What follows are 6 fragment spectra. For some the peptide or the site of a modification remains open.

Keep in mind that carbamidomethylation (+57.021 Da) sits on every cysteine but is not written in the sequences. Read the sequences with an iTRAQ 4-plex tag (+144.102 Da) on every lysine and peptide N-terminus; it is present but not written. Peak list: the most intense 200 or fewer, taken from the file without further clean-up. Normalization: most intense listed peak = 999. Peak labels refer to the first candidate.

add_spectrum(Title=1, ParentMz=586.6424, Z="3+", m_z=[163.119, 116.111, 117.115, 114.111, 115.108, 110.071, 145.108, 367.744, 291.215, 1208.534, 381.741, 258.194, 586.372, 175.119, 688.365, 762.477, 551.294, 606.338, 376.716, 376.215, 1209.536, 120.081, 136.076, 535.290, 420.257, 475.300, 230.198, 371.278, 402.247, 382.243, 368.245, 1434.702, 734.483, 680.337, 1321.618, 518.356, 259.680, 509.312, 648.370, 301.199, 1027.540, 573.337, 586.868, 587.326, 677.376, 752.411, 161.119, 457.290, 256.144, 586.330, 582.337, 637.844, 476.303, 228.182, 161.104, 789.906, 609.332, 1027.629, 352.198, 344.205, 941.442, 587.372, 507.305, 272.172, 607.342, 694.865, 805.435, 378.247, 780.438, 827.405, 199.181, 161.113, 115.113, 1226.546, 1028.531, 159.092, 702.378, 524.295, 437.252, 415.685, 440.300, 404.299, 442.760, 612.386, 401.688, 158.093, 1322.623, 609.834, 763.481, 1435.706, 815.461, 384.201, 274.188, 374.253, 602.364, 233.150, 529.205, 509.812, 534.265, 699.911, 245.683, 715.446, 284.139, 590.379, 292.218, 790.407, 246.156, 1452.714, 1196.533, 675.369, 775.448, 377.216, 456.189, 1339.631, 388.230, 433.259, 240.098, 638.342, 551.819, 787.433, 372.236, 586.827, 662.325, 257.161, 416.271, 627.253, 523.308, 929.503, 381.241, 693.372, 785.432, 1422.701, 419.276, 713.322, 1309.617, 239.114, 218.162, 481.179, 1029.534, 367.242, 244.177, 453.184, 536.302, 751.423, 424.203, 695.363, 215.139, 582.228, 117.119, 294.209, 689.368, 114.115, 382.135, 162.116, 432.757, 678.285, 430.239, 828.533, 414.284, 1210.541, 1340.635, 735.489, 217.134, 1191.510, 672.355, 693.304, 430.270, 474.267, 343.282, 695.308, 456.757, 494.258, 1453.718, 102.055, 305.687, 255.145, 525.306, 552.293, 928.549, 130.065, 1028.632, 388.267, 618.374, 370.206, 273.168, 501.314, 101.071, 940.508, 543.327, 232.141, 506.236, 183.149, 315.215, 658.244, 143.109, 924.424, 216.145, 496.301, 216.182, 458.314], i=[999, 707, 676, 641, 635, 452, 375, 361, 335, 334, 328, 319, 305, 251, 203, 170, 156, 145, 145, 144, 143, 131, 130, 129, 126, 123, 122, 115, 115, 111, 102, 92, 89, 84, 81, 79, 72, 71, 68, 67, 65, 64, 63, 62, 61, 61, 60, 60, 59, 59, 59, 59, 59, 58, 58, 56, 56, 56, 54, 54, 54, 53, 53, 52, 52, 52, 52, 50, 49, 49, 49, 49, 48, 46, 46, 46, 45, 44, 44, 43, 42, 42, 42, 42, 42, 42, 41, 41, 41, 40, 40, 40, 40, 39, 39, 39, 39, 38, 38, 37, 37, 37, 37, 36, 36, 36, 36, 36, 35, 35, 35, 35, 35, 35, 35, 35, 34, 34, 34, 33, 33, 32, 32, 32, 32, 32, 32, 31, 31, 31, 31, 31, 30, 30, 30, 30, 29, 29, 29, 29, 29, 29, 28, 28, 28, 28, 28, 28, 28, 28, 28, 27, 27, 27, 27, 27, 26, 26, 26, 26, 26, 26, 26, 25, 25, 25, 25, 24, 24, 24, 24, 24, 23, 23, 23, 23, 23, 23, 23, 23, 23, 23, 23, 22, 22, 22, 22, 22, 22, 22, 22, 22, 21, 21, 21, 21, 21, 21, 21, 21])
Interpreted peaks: [(233.15, "y2"), (370.21, "y3"), (713.32, "y7"), (246.16, "b1"), (518.36, "b2"), (259.68, "b2(2+)"), (762.48, "b4"), (381.74, "b4(2+)"), (430.27, "b5(2+)"), (523.31, "b6(2+)"), (551.82, "b7(2+)"), (609.33, "b8(2+)"), (637.84, "b9(2+)"), (694.87, "b10(2+)"), (215.14, "y2-18"), (352.20, "y3-18"), (695.31, "y7-18"), (218.16, "a1"), (734.48, "a4"), (110.07, "immonium H"), (120.08, "immonium F"), (159.09, "immonium W"), (145.11, "intact tag"), (114.11, "tag reporter"), (114.12, "tag reporter"), (115.11, "tag reporter"), (115.11, "tag reporter"), (116.11, "tag reporter"), (117.12, "tag reporter"), (117.12, "tag reporter"), (382.24, "b4(2+) 13C"), (609.83, "b8(2+) 13C"), (638.34, "b9(2+) 13C"), (695.36, "b10(2+) 13C"), (735.49, "a4 13C"), (763.48, "b4 13C")]
Top candidate: TKPFPWGDGNHTL - about even, 55%
Precursor neutral mass: 1756.905 Da

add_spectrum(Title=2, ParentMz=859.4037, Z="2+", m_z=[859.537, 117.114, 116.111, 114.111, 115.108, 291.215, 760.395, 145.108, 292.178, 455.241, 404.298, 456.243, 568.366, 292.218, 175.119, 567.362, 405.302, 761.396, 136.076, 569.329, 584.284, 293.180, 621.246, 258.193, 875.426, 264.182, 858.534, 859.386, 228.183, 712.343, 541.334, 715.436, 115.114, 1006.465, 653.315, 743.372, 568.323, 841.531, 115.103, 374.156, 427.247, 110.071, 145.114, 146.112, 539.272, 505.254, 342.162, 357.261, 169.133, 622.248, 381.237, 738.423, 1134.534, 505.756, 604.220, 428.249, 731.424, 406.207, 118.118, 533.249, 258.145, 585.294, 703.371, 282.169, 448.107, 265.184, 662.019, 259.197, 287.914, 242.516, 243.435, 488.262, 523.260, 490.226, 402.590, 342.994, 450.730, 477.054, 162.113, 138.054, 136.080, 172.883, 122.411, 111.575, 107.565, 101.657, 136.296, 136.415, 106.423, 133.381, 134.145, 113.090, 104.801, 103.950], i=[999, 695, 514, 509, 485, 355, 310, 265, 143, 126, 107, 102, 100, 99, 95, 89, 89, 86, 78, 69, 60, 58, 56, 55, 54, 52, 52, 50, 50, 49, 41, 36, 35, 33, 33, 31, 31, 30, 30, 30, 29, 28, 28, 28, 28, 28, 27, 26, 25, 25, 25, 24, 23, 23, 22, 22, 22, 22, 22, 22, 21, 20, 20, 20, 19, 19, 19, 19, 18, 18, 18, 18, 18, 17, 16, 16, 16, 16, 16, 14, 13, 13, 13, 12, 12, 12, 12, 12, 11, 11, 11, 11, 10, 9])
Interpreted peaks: [(175.12, "y1"), (406.21, "y4"), (703.37, "y7"), (760.40, "y8"), (875.43, "y9"), (1006.47, "y10"), (292.18, "b1"), (455.24, "b2"), (584.28, "b3"), (712.34, "b4"), (490.23, "y5-17"), (743.37, "y8-17"), (264.18, "a1"), (427.25, "a2"), (136.08, "immonium Y"), (145.11, "intact tag"), (114.11, "tag reporter"), (115.10, "tag reporter"), (115.11, "tag reporter"), (115.11, "tag reporter"), (116.11, "tag reporter"), (117.11, "tag reporter"), (118.12, "tag reporter 13C"), (146.11, "intact tag 13C"), (265.18, "a1 13C"), (293.18, "b1 13C"), (761.40, "y8 13C")]
Top candidate: FYEQMN(deam)GPVTSGSR - almost certain, 99%
Monoisotopic mass: 1716.7899 Da | Bonds covered: 9 of 13 | Taxon: Mus musculus | Precursor neutral mass: 1716.793 Da

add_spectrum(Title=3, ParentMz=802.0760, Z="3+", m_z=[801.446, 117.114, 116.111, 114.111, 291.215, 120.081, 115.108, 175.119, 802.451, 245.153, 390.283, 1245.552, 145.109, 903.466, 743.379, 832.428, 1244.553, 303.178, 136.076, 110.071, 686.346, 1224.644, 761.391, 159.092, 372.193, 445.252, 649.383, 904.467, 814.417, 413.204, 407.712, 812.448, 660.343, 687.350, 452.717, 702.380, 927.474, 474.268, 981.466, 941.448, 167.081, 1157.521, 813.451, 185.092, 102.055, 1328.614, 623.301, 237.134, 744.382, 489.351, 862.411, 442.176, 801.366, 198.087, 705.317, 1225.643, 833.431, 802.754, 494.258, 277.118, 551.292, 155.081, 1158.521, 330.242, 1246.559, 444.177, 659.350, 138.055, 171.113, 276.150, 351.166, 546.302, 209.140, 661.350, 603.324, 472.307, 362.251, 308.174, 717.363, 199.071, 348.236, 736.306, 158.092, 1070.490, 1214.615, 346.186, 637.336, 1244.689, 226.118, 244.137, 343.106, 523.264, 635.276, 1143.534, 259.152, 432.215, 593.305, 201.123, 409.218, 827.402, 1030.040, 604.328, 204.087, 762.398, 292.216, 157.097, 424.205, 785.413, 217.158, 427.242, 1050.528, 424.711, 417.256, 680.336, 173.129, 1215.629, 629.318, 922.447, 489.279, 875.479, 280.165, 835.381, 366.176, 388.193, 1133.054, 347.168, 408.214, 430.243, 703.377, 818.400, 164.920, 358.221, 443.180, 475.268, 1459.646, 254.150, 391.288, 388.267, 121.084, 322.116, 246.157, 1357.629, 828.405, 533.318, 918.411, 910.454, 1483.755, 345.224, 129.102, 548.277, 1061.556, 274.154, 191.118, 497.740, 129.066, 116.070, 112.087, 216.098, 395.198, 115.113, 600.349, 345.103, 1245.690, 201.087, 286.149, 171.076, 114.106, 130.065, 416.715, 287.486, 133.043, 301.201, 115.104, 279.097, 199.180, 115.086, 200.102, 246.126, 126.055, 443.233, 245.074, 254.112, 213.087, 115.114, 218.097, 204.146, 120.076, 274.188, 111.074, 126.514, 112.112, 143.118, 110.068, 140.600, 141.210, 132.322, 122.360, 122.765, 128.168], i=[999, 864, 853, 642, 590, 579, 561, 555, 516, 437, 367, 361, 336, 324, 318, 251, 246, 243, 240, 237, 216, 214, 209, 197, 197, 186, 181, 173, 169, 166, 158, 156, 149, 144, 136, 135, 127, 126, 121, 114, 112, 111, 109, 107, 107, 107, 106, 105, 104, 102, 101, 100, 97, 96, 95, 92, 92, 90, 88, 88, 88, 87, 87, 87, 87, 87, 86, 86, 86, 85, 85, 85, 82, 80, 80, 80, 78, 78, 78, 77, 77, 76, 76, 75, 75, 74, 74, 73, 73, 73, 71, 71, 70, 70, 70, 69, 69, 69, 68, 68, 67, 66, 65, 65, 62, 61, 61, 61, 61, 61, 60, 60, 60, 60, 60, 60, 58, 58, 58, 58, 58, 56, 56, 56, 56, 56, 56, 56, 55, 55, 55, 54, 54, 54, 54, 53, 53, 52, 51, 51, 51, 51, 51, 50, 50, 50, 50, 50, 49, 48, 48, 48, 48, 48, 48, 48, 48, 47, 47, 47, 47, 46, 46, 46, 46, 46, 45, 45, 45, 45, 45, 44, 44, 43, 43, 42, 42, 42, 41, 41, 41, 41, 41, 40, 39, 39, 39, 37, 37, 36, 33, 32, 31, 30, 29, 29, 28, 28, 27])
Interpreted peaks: [(291.22, "y1"), (390.28, "y2"), (489.35, "y3"), (649.38, "y4"), (812.45, "y5"), (927.47, "y6"), (1224.64, "y9"), (259.15, "b1"), (346.19, "b2"), (445.25, "b3"), (546.30, "b4"), (603.32, "b5"), (660.34, "b6"), (761.39, "b7"), (832.43, "b8"), (903.47, "b9"), (1050.53, "b10"), (274.19, "y1-17"), (910.45, "y6-17"), (427.24, "b3-18"), (743.38, "b7-18"), (814.42, "b8-18"), (417.26, "a3"), (198.09, "internal TGG-18"), (216.10, "internal TGG"), (413.20, "internal PSLD"), (102.06, "immonium E"), (120.08, "immonium F"), (133.04, "immonium C(cam)"), (136.08, "immonium Y"), (145.11, "intact tag"), (114.11, "tag reporter"), (114.11, "tag reporter"), (115.10, "tag reporter"), (115.11, "tag reporter"), (115.11, "tag reporter"), (115.11, "tag reporter"), (116.11, "tag reporter"), (117.11, "tag reporter"), (121.08, "immonium F 13C"), (292.22, "y1 13C"), (391.29, "y2 13C"), (604.33, "b5 13C"), (661.35, "b6 13C"), (744.38, "b7-18 13C"), (762.40, "b7 13C"), (813.45, "y5 13C"), (833.43, "b8 13C"), (904.47, "b9 13C"), (1225.64, "y9 13C")]
Top candidate: NSVTGGTAAFEPSLDYCVVK picked at isotope +1 - almost certain, 99%
Monoisotopic mass: 2402.2031 Da | Bonds covered: 17 of 19 | Taxon: Mus musculus | Precursor neutral mass: 2403.206 Da (M+1 peak)

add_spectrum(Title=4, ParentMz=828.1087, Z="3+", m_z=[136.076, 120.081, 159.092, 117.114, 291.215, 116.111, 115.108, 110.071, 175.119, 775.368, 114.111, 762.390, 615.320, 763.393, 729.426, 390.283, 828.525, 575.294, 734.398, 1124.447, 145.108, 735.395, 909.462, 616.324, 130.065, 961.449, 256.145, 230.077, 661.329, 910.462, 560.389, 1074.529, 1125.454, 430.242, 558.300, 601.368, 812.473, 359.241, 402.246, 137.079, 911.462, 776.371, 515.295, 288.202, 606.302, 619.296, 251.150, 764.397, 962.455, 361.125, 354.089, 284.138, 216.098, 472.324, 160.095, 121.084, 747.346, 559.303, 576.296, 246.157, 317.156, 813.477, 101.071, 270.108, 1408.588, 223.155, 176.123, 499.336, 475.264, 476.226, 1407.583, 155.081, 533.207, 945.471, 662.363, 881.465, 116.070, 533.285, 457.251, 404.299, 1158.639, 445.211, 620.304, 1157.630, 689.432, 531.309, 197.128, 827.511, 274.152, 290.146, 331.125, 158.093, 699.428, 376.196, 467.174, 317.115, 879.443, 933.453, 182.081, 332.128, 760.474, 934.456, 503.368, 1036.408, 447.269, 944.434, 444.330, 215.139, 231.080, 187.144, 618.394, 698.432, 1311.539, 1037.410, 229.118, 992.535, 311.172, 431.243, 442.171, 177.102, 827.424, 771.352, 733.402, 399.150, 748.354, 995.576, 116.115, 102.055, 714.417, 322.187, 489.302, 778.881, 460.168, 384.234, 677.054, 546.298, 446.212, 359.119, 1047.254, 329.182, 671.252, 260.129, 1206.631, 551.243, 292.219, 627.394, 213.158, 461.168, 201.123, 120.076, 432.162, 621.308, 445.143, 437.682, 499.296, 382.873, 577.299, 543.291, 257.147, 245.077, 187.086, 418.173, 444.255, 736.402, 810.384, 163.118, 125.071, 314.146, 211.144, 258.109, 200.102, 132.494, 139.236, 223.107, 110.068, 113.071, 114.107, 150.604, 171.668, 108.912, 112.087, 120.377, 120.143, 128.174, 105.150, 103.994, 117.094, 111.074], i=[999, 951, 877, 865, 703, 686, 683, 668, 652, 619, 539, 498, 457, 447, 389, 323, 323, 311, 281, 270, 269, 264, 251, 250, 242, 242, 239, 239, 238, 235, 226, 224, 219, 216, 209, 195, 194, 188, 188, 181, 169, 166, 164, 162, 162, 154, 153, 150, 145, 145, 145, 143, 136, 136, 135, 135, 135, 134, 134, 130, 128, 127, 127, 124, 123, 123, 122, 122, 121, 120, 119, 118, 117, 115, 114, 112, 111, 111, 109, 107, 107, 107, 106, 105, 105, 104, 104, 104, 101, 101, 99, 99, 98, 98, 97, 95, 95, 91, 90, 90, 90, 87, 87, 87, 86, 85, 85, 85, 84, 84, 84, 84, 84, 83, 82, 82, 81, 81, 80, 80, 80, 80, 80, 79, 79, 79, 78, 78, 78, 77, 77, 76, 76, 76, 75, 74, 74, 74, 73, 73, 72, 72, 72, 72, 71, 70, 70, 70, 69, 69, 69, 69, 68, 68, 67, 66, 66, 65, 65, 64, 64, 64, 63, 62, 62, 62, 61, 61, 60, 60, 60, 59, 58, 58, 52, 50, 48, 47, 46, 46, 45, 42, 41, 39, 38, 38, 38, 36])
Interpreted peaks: [(291.22, "y1"), (390.28, "y2"), (503.37, "y3"), (560.39, "y4"), (689.43, "y5"), (760.47, "y6"), (1157.63, "y9"), (376.20, "b3"), (475.26, "b4"), (546.30, "b5"), (661.33, "b6"), (775.37, "b7"), (961.45, "b8"), (1074.53, "b9"), (606.30, "b10(2+)"), (457.25, "b4-18"), (944.43, "b8-17"), (778.88, "b13-18(2+)"), (447.27, "a4"), (933.45, "a8"), (258.11, "internal AEG"), (102.06, "immonium E"), (110.07, "immonium H"), (120.08, "immonium F"), (136.08, "immonium Y"), (159.09, "immonium W"), (145.11, "intact tag"), (114.11, "tag reporter"), (114.11, "tag reporter"), (115.11, "tag reporter"), (116.11, "tag reporter"), (116.12, "tag reporter"), (117.11, "tag reporter"), (111.07, "immonium H 13C"), (121.08, "immonium F 13C"), (137.08, "immonium Y 13C"), (160.10, "immonium W 13C"), (292.22, "y1 13C"), (776.37, "b7 13C"), (934.46, "a8 13C"), (962.46, "b8 13C"), (1158.64, "y9 13C")]
Top candidate: SGSVADNWIHIYSFAEGLVK picked at isotope +1 - almost certain, 99%
Monoisotopic mass: 2480.2943 Da | Bonds covered: 15 of 19 | Taxon: Mus musculus | Precursor neutral mass: 2481.304 Da (M+1 peak)

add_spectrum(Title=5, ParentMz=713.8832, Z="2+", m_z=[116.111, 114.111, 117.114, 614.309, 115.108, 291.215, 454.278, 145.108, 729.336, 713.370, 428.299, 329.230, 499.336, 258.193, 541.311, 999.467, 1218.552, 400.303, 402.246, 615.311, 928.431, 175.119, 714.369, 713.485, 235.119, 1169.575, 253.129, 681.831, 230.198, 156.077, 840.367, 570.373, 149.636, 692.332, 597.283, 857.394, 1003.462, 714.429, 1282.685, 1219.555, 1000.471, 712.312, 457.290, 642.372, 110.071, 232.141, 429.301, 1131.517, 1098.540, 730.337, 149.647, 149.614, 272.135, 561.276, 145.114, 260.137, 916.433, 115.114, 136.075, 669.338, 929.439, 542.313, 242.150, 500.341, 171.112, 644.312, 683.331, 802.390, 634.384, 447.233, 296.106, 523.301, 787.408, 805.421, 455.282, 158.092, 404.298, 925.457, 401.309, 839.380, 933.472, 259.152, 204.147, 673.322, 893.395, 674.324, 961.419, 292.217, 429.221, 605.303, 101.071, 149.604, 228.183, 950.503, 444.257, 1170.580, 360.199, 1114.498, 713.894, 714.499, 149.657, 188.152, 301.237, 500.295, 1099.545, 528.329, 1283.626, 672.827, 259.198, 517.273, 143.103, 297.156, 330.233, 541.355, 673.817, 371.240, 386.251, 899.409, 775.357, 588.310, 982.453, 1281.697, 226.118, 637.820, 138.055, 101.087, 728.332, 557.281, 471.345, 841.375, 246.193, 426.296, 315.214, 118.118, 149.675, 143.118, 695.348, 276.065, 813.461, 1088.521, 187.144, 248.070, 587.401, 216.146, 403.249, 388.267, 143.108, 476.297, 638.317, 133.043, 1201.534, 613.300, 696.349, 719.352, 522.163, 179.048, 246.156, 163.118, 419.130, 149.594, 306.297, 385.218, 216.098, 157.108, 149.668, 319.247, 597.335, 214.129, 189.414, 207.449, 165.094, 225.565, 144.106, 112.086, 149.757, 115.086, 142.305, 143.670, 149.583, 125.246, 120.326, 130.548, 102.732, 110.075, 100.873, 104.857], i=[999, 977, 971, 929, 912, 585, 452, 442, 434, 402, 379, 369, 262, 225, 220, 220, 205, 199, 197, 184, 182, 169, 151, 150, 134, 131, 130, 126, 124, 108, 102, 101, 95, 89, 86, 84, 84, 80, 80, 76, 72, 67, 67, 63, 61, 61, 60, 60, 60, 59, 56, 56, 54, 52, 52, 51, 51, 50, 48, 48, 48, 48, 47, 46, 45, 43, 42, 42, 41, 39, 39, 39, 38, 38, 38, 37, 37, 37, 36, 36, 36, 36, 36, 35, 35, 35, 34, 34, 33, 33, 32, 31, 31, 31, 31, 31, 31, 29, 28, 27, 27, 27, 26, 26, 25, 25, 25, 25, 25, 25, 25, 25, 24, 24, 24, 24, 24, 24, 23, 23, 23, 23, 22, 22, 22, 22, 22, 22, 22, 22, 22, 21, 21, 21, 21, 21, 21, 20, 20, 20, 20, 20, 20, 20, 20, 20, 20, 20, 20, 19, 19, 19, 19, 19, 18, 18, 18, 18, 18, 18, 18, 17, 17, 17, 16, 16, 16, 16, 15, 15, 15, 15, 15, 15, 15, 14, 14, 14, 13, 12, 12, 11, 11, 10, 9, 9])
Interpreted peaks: [(291.22, "y1"), (454.28, "y2"), (614.31, "y3"), (729.34, "y4"), (857.39, "y5"), (928.43, "y6"), (999.47, "y7"), (1098.54, "y8"), (1169.58, "y9"), (258.19, "b1"), (329.23, "b2"), (428.30, "b3"), (499.34, "b4"), (570.37, "b5"), (813.46, "b7"), (597.28, "y3-17"), (840.37, "y5-17"), (230.20, "a1"), (301.24, "a2"), (400.30, "a3"), (143.12, "internal AV-28"), (171.11, "internal AV"), (242.15, "internal AVA"), (248.07, "internal N(deam)C-28"), (276.07, "internal N(deam)C"), (101.07, "immonium Q"), (133.04, "immonium C(cam)"), (136.08, "immonium Y"), (145.11, "intact tag"), (114.11, "tag reporter"), (115.11, "tag reporter"), (115.11, "tag reporter"), (116.11, "tag reporter"), (117.11, "tag reporter"), (118.12, "tag reporter 13C"), (259.20, "b1 13C"), (292.22, "y1 13C"), (330.23, "b2 13C"), (401.31, "a3 13C"), (429.30, "b3 13C"), (455.28, "y2 13C"), (500.34, "b4 13C"), (615.31, "y3 13C"), (730.34, "y4 13C"), (841.38, "y5-17 13C"), (929.44, "y6 13C"), (1000.47, "y7 13C"), (1099.55, "y8 13C"), (1170.58, "y9 13C")]
Top candidate: IAVAAQN(deam)CYK - almost certain, 99%
Monoisotopic mass: 1425.7530 Da | Bonds covered: 9 of 9 | Taxon: Mus musculus | Precursor neutral mass: 1425.752 Da

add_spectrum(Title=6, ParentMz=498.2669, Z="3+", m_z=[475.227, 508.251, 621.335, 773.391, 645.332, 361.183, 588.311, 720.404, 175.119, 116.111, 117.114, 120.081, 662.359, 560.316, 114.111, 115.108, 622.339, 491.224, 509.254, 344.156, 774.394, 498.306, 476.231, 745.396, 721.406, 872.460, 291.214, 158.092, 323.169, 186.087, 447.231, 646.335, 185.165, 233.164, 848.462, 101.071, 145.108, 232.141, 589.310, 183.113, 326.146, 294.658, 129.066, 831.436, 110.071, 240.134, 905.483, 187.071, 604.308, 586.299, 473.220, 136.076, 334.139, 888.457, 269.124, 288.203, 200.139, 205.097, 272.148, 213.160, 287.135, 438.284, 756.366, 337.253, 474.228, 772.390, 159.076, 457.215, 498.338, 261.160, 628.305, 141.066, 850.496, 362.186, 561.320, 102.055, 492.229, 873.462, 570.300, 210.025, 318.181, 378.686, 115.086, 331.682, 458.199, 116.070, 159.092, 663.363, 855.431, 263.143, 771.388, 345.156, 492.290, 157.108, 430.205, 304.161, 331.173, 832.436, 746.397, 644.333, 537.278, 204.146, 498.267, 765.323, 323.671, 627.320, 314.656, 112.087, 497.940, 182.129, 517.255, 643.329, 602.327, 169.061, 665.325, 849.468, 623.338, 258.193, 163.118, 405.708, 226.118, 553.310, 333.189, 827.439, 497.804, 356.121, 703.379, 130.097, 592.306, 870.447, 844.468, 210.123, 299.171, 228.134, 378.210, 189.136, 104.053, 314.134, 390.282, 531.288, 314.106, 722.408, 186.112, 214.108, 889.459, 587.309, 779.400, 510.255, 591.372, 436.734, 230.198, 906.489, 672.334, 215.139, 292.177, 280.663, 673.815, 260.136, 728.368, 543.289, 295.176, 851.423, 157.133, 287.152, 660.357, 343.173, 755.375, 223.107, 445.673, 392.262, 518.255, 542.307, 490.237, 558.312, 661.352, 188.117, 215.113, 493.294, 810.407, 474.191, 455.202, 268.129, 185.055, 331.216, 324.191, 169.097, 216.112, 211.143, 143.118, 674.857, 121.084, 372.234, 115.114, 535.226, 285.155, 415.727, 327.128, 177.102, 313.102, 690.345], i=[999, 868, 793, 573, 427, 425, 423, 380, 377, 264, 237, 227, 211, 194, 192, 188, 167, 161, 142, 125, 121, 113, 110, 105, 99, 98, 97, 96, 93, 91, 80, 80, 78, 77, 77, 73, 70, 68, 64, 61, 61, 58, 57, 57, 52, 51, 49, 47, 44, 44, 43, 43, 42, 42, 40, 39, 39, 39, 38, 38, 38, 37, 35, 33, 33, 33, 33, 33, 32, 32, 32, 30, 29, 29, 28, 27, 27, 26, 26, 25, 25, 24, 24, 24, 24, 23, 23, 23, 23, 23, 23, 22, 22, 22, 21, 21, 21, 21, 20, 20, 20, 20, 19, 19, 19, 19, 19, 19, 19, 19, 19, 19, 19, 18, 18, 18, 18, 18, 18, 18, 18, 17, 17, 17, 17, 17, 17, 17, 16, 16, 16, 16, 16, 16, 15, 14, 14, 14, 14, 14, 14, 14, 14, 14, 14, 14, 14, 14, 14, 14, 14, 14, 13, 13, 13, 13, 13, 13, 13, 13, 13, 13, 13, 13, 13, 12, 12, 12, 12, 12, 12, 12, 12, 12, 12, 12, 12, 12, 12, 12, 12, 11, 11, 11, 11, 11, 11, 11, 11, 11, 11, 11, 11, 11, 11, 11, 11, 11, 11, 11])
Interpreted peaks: [(175.12, "y1"), (304.16, "y2"), (508.25, "y4"), (621.34, "y5"), (720.40, "y6"), (848.46, "y7"), (905.48, "y8"), (378.21, "y10(3+)"), (232.14, "b1"), (361.18, "b2"), (475.23, "b3"), (588.31, "b4"), (645.33, "b5"), (773.39, "b6"), (872.46, "b7"), (157.11, "y1-18"), (158.09, "y1-17"), (287.14, "y2-17"), (344.16, "y3-17"), (490.24, "y4-18"), (491.22, "y4-17"), (604.31, "y5-17"), (703.38, "y6-17"), (831.44, "y7-17"), (415.73, "y7-18(2+)"), (888.46, "y8-17"), (343.17, "b2-18"), (457.22, "b3-18"), (458.20, "b3-17"), (570.30, "b4-18"), (627.32, "b5-18"), (628.31, "b5-17"), (755.38, "b6-18"), (756.37, "b6-17"), (855.43, "b7-17"), (204.15, "a1"), (333.19, "a2"), (447.23, "a3"), (560.32, "a4"), (745.40, "a6"), (844.47, "a7"), (498.27, "parent(3+)"), (159.08, "internal GE-28"), (169.06, "internal GE-18"), (177.10, "internal FG-28"), (185.17, "internal VL-28"), (186.09, "internal GQ"), (187.07, "internal GE"), (200.14, "internal NL-28"), (205.10, "internal FG"), (213.16, "internal VL"), (228.13, "internal NL"), (233.16, "internal LF-28"), (261.16, "internal LF"), (285.16, "internal NLG"), (299.17, "internal LGQ"), (318.18, "internal LFG"), (334.14, "internal FGE"), (101.07, "immonium Q"), (102.06, "immonium E"), (112.09, "immonium R-17"), (120.08, "immonium F"), (145.11, "intact tag"), (114.11, "tag reporter"), (115.11, "tag reporter"), (115.11, "tag reporter"), (116.11, "tag reporter"), (117.11, "tag reporter"), (121.08, "immonium F 13C"), (345.16, "y3-17 13C"), (362.19, "b2 13C"), (476.23, "b3 13C"), (492.23, "y4-17 13C"), (509.25, "y4 13C"), (510.26, "y4 13C2"), (561.32, "a4 13C"), (589.31, "b4 13C"), (622.34, "y5 13C"), (623.34, "y5 13C2"), (646.34, "b5 13C"), (721.41, "y6 13C"), (722.41, "y6 13C2"), (746.40, "a6 13C"), (774.39, "b6 13C"), (832.44, "y7-17 13C"), (849.47, "y7 13C"), (873.46, "b7 13C"), (889.46, "y8-17 13C"), (906.49, "y8 13C")]
Top candidate: SENLGQVLFGER - almost certain, 99%
Monoisotopic mass: 1491.7803 Da | Bonds covered: 10 of 11 | Taxon: Mus musculus | Precursor neutral mass: 1491.779 Da

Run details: Derived from Mus musculus. The sample: material: sperm; itraq mix: Cmtm4 knockout and wild type. The proteins had been digested by trypsin. For these measurements the instrument was Q Exactive.